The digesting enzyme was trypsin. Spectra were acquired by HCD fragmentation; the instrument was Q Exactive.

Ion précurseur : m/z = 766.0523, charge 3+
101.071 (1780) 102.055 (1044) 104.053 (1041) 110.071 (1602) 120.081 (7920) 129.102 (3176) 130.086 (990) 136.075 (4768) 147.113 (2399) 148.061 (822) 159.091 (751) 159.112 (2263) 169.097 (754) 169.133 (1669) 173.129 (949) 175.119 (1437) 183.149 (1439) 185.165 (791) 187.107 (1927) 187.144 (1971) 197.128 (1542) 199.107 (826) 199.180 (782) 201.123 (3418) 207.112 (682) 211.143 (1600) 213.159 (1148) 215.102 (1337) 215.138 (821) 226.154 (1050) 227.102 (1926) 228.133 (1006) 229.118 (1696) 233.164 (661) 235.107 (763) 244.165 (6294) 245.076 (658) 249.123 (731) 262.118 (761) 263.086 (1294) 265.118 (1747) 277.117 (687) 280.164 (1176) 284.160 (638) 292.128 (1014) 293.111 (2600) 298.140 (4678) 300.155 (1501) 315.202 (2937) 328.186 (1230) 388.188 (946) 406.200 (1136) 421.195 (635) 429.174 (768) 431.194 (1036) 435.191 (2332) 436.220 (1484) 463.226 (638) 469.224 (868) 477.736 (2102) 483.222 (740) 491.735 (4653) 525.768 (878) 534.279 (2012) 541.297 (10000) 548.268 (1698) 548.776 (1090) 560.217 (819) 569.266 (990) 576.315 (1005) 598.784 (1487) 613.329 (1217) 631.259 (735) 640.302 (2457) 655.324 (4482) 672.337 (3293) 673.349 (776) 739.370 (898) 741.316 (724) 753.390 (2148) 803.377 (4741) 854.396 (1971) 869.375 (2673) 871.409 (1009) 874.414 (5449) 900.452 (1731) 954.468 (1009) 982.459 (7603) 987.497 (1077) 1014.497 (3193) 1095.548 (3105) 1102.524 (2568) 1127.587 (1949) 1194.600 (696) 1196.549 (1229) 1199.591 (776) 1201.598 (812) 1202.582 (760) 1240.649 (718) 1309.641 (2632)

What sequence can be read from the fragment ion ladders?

Precursor at m/z 766.0523 and 3+, hence neutral mass 2295.135 Da.

y-ion series, C-terminus onward, starting at 19.018 (water plus a proton):
y1 147.113: +128.095 = K
y2 244.165: +97.052 = P
y3 315.202: +71.037 = A
y5 541.297: +226.095 = perhaps E + P (order unknown)
y6 672.337: +131.040 = M
y7 803.377: +131.040 = M
y8 874.414: +71.037 = A
y9 987.497: +113.083 = L/I
y10 1102.524: +115.027 = D
y11 1201.598: +99.074 = V
Beyond the last y ion, up to the whole peptide (MH+): 1094.54 = a gap that this step does not resolve

b-ion ladder, read starting at the N-terminus, from a single proton (1.007):
b2 211.143: +210.136 = perhaps L/I + P (order unknown)
b ion 576.315: +365.172 = a gap that this step does not resolve
b ion 739.370: +163.055 = Y
b ion 854.396: +115.026 = D
b ion 982.459: +128.063 = Q
b ion 1095.548: +113.089 = L/I
b ion 1309.641: +214.093 = perhaps D + V (order unknown)

The steps fix [210.136][365.172]YDQLVDLAMM[226.095]APK, where a mass stands for residues that they leave open. I and L are not distinguished.

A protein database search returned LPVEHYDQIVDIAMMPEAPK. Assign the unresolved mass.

The gap of 210.136 is LP, calculated 210.137.
The gap of 365.172 is VEH, calculated 365.170.
The gap of 226.095 is PE, calculated 226.095.
Total: 2295.128 Da calculated, 2295.135 Da from the precursor.

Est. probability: 99%
What each peak is:
101.071 → immonium Q
102.055 → immonium E
104.053 → immonium M
110.071 → immonium H
129.102 → y1-H2O
130.086 → y1-NH3
136.075 → immonium Y
147.113 → y1
169.097 → internal AP
169.133 → internal PV-CO
183.149 → a2
185.165 → internal IV-CO
187.107 → internal VD-CO
197.128 → internal PV
199.107 → internal PE-CO
201.123 → internal VE-CO
211.143 → b2
213.159 → internal IV
215.102 → internal VD
226.154 → y2-H2O
227.102 → internal PE
229.118 → internal VE
244.165 → y2
263.086 → internal MM
298.140 → internal PEA
300.155 → internal DIA
315.202 → y3
328.186 → internal IVD
431.194 → internal DIAM
463.226 → internal PVEH
483.222 → b8-NH3++
491.735 → b8++
541.297 → y5
576.315 → b5
655.324 → b11++
672.337 → y6
739.370 → b6
741.316 → internal PVEHYD
803.377 → y7
854.396 → b7
874.414 → y8
954.468 → a8
982.459 → b8
987.497 → y9
1095.548 → b9
1102.524 → y10
1201.598 → y11
1309.641 → b11